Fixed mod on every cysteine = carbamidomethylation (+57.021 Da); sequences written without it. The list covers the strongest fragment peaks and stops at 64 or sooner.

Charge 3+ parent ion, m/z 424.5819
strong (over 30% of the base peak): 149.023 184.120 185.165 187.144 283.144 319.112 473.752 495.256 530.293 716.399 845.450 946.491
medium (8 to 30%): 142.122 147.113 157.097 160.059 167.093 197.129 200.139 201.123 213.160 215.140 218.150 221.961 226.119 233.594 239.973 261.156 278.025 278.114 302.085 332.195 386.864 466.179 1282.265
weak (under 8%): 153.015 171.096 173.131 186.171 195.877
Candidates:
  LVLTEGERLNK: 99%
Chemical formula: C55H98N16O18 | Mass error: -0.5 ppm | Backbone bonds with an ion: 6 of 10 | Neutral mass: 1270.724 Da | Order not fixed by the main ion series: L1-V2, G6-L9
Fragment matches: {"y9++": 530.293, "a2": 185.165, "y7": 845.450, "y8": 946.491, "y6": 716.399, "y8++": 473.752, "internal LT-CO": 187.144, "y1": 147.113, "b2": 213.160, "y2": 261.156, "internal LT": 215.140, "internal LT-H2O": 197.129, "a2 M+1": 186.171}

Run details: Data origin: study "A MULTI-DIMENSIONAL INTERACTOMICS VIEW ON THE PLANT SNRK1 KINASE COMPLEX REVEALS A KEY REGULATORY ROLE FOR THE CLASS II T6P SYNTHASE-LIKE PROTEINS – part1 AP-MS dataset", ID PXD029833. Sample organism: Arabidopsis thaliana. Enzyme: trypsin.